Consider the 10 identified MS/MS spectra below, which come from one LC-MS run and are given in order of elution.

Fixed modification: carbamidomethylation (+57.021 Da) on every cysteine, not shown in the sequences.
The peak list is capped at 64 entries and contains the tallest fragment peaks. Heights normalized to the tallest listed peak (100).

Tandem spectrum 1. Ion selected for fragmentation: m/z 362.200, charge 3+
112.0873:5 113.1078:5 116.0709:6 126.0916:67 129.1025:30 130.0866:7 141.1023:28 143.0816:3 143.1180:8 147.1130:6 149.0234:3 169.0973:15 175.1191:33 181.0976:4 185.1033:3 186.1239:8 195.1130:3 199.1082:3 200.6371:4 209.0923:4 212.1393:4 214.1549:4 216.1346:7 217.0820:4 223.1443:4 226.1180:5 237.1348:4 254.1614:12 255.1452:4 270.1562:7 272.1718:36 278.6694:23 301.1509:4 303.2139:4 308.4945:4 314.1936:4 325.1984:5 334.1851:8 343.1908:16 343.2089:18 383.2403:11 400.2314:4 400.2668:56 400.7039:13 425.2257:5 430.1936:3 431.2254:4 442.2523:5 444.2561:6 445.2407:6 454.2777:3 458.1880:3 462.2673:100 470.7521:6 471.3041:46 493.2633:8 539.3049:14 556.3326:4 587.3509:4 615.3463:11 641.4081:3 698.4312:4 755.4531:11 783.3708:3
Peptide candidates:
1. RWWRPQR (high, 85%)
2. RWWRQPR (very low, 5%)
The peaks leave doubt about the order of one residue pair.
Assignments (first sequence): immonium R-17 at 112.0873 | y1 at 175.1191 | y4-17^2+ at 270.1562 | y4^2+ at 278.6694 | b4-18^2+ at 334.1851 | b2 at 343.1908 | y3 at 400.2314 | y4-17 at 539.3049 | y4 at 556.3326

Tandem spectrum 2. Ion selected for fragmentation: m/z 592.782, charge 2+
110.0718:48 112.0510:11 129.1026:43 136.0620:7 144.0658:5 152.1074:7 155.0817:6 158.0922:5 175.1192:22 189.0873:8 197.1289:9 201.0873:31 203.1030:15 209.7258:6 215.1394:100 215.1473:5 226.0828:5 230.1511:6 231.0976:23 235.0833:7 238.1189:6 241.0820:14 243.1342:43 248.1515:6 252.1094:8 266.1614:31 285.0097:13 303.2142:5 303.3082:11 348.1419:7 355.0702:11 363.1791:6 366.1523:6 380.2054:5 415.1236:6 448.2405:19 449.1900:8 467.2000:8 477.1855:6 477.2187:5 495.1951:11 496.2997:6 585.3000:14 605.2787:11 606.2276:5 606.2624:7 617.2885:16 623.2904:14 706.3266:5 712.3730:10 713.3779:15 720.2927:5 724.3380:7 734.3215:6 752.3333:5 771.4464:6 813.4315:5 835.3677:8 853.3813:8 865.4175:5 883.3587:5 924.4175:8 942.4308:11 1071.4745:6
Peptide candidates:
1. LEENNHKTEA (very high, 99%)
Assignments: immonium H at 110.0718 | y2-18 at 201.0873 | a2 at 215.1394 | b2 at 243.1342 | NNH internal at 366.1523 | NHK internal at 380.2054 | y4 at 448.2405 | ENNH internal at 495.1951 | y5 at 585.3000 | b6-17 at 720.2927 | b7 at 865.4175 | y8-18 at 924.4175 | y8 at 942.4308 | y9 at 1071.4745

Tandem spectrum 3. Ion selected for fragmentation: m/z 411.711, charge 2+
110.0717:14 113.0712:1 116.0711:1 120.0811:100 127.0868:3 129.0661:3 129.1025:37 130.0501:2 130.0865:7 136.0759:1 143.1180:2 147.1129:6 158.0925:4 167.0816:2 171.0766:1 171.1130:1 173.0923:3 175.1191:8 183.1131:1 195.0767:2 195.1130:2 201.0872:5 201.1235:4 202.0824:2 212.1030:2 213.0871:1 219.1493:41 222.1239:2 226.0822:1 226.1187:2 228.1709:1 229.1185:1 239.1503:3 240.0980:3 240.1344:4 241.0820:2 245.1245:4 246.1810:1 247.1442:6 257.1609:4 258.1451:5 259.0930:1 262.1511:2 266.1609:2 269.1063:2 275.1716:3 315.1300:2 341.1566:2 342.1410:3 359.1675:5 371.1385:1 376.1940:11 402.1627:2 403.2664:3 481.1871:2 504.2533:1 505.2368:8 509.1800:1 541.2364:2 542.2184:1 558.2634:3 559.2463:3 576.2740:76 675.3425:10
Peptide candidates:
1. FVAENSR (very high, 99%)
Assignments: immonium F at 120.0811 | VA-28 internal at 143.1180 | y1-17 at 158.0925 | VA internal at 171.1130 | AE-28 internal at 173.0923 | y1 at 175.1191 | AE internal at 201.0872 | NS internal at 202.0824 | a2 at 219.1493 | y2-17 at 245.1245 | b2 at 247.1442 | y2 at 262.1511 | AEN internal at 315.1300 | y3-17 at 359.1675 | y3 at 376.1940 | AENS internal at 402.1627 | y4 at 505.2368 | y5-18 at 558.2634 | y5-17 at 559.2463 | y5 at 576.2740 | y6 at 675.3425

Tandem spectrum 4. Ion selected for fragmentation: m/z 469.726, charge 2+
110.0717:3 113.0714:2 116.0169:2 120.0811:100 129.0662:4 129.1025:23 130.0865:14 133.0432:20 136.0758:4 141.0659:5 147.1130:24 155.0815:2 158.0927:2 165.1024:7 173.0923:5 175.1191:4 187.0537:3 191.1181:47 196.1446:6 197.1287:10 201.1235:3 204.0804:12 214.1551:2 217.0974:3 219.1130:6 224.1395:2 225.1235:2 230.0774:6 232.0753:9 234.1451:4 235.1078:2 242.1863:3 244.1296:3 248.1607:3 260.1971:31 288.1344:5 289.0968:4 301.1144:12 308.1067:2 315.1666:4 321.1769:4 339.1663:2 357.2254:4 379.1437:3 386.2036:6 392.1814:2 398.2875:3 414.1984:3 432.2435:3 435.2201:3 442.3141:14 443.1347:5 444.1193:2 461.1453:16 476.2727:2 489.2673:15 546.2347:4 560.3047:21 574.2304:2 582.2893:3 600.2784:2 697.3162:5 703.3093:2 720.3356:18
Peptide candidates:
1. AFCAGGDIK (very high, 99%)
Assignments: immonium F at 120.0811 | AG internal at 129.0662 | y1-18 at 129.1025 | y1-17 at 130.0865 | immonium C(cam) at 133.0432 | y1 at 147.1130 | a2 at 191.1181 | CA-28 internal at 204.0804 | b2 at 219.1130 | GGD internal at 230.0774 | CA internal at 232.0753 | y2-18 at 242.1863 | y2 at 260.1971 | CAG internal at 289.0968 | AGGD internal at 301.1144 | FC internal at 308.1067 | b3 at 379.1437 | y4 at 432.2435 | y5 at 489.2673 | y6 at 560.3047 | y7-17 at 703.3093 | y7 at 720.3356

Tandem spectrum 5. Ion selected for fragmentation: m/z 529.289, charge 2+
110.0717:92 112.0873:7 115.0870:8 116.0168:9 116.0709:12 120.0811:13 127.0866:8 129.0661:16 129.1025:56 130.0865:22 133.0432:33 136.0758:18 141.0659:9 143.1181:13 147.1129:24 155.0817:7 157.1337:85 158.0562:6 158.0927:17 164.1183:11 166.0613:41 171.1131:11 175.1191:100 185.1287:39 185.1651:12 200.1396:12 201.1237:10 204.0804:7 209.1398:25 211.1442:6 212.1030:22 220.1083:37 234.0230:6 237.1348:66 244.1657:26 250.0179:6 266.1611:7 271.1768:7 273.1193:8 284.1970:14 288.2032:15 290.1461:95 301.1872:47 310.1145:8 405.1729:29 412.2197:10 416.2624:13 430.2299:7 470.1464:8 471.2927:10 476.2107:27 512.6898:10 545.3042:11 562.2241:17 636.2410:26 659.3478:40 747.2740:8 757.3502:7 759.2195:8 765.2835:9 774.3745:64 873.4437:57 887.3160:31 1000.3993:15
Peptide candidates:
1. ALVDNEQLR (very high, 99%)
Assignments: immonium R-17 at 112.0873 | a2 at 157.1337 | y1-17 at 158.0927 | y1 at 175.1191 | b2 at 185.1287 | y2-17 at 271.1768 | b3 at 284.1970 | y2 at 288.2032 | y3 at 416.2624 | y4 at 545.3042 | y5 at 659.3478 | y6-17 at 757.3502 | y6 at 774.3745 | y7 at 873.4437
Another precursor seems to contribute: VHKECCHGDLLECADDR (4+), giving b2 at 237.1348 | y2 at 290.1461 | y3 at 405.1729 | y4 at 476.2107 | y5 at 636.2410 | y6 at 765.2835

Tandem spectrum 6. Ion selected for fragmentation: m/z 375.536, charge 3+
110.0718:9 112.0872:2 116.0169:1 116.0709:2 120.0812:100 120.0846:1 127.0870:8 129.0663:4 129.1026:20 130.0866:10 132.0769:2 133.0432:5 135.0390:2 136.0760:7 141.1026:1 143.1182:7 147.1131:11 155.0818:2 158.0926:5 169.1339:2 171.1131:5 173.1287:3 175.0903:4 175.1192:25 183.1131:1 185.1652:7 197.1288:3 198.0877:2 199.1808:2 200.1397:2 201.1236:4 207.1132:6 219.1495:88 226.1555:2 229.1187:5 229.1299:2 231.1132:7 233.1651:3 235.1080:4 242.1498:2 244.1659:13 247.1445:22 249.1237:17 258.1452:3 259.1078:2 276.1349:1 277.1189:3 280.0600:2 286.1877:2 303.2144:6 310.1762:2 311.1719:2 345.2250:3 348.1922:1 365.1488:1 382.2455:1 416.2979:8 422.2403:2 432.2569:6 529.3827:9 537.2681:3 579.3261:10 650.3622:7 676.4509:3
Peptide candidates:
1. NCSSFLIKR (very high, 99%)
Assignments: immonium R-17 at 112.0872 | immonium F at 120.0812 | immonium C(cam) at 133.0432 | y1-17 at 158.0926 | y1 at 175.1192 | y3-17^2+ at 200.1397 | y2-17 at 286.1877 | y2 at 303.2144 | SFL internal at 348.1922 | y6^2+ at 382.2455 | y3 at 416.2979 | y4 at 529.3827 | y5 at 676.4509

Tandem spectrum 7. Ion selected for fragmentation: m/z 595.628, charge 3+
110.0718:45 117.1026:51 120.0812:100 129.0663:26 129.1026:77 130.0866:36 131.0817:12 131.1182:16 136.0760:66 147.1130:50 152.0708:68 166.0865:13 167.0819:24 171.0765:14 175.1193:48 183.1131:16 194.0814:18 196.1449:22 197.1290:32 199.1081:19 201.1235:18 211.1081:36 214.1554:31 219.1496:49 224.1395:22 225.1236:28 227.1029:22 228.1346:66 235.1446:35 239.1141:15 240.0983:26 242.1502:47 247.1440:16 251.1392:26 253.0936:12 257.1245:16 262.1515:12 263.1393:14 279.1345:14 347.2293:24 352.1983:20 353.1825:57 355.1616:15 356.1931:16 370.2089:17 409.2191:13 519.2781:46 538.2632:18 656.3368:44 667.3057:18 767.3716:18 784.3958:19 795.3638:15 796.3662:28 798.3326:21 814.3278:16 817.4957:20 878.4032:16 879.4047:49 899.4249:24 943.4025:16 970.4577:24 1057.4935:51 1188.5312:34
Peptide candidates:
1. VQQLQMSADQHGDSLK (very high, 99%)
Assignments: immonium H at 110.0718 | y1-18 at 129.1026 | y1-17 at 130.0866 | y1 at 147.1130 | b2-17 at 211.1081 | b2 at 228.1346 | y5-18^2+ at 251.1392 | y3 at 347.2293 | b3 at 356.1931 | QQL internal at 370.2089 | y5 at 519.2781 | y6 at 656.3368 | y7-17 at 767.3716 | y7 at 784.3958 | y8 at 899.4249 | y9 at 970.4577 | y10 at 1057.4935 | y11 at 1188.5312
Another precursor seems to contribute: FVM[+15.9949]QEEFSR (2+), giving y1 at 175.1193 | b2 at 247.1440 | y2 at 262.1515 | y3 at 409.2191 | y4 at 538.2632 | y5 at 667.3057 | y6 at 795.3638

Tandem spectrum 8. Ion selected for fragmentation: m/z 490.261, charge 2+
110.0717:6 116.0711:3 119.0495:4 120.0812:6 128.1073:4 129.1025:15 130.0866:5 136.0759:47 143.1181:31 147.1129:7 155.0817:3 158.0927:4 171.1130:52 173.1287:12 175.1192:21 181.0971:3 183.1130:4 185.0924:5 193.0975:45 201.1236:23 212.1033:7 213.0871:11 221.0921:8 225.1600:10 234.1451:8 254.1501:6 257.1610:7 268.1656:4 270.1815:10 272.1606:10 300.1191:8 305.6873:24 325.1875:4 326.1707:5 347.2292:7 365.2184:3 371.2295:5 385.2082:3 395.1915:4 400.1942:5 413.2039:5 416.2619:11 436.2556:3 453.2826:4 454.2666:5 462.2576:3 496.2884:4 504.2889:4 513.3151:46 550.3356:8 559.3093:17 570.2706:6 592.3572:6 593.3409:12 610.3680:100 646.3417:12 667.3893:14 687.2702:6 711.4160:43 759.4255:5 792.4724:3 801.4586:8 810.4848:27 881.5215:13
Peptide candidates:
1. GYLSPDLSK (very high, 99%)
Assignments: y1-18 at 129.1025 | y1-17 at 130.0866 | immonium Y at 136.0759 | y1 at 147.1129 | a2 at 193.0975 | b2 at 221.0921 | y2 at 234.1451 | SPD internal at 300.1191 | PDL internal at 326.1707 | y3 at 347.2292 | LSPD internal at 413.2039 | y4 at 462.2576 | y5 at 559.3093 | y6 at 646.3417 | y7 at 759.4255

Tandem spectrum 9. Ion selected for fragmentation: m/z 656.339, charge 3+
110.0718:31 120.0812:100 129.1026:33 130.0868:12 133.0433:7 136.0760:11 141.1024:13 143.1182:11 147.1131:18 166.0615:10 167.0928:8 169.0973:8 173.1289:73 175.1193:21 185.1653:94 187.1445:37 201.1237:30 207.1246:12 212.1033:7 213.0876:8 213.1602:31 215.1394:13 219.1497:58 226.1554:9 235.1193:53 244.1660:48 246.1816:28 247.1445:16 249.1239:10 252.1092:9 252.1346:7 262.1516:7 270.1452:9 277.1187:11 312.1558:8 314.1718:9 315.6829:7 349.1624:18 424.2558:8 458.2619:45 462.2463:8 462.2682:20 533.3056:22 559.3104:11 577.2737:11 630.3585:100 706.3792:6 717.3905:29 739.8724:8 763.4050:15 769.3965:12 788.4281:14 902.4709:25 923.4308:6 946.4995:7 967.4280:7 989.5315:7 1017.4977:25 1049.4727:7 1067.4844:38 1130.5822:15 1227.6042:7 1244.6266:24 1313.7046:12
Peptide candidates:
1. IVFEPHNIDNASPATVSR (very high, 99%)
Assignments: immonium H at 110.0718 | immonium F at 120.0812 | PA-28 internal at 141.1024 | PA internal at 169.0973 | TV-28 internal at 173.1289 | y1 at 175.1193 | a2 at 185.1653 | TV internal at 201.1237 | PH-28 internal at 207.1246 | b2 at 213.1602 | VF-28 internal at 219.1497 | PH internal at 235.1193 | VF internal at 247.1445 | FE-28 internal at 249.1239 | HN internal at 252.1092 | PAT-18 internal at 252.1346 | y2 at 262.1516 | PAT internal at 270.1452 | FE internal at 277.1187 | y6^2+ at 315.6829 | PHN internal at 349.1624 | PHNI internal at 462.2463 | y4 at 462.2682 | y5 at 533.3056 | PHNID internal at 577.2737 | y6 at 630.3585 | y7 at 717.3905 | y14^2+ at 739.8724 | y8 at 788.4281 | y9 at 902.4709 | y10 at 1017.4977 | y11 at 1130.5822 | y12-17 at 1227.6042 | y12 at 1244.6266

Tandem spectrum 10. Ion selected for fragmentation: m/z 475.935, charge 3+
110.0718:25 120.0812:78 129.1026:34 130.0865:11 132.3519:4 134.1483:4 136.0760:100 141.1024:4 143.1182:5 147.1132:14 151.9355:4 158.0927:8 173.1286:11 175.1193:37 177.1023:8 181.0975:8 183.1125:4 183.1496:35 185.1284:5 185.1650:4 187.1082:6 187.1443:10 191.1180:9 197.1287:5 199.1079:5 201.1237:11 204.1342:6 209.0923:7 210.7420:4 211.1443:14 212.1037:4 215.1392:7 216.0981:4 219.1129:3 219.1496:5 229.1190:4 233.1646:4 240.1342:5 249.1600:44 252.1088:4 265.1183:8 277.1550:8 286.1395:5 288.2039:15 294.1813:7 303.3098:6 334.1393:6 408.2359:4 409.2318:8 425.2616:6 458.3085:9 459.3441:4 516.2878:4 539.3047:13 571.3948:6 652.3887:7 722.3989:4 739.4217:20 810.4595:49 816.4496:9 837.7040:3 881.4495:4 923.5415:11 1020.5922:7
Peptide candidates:
1. LYEPIASLNHLR (very high, 99%)
Assignments: immonium H at 110.0718 | immonium Y at 136.0760 | y1-17 at 158.0927 | SL-28 internal at 173.1286 | y1 at 175.1193 | SL-18 internal at 183.1125 | PI-28 internal at 183.1496 | IA internal at 185.1284 | SL internal at 201.1237 | PI internal at 211.1443 | a2 at 249.1600 | NH internal at 252.1088 | b2 at 277.1550 | y2 at 288.2039 | y3-17 at 408.2359 | y3 at 425.2616 | y4 at 539.3047 | y5 at 652.3887 | y6-17 at 722.3989 | y6 at 739.4217 | y7 at 810.4595 | y8 at 923.5415 | y9 at 1020.5922

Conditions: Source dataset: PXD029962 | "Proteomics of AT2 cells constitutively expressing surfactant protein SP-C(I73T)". This one is from Mus musculus. Recorded for this sample: strain: C57BL/6J; material: isolated lung alveolar type 2 cells; genotype: wild type (WT/CreERT). Peptides were produced with trypsin as the protease. The fragmentation method was HCD, and the measurements were made on Q Exactive HF.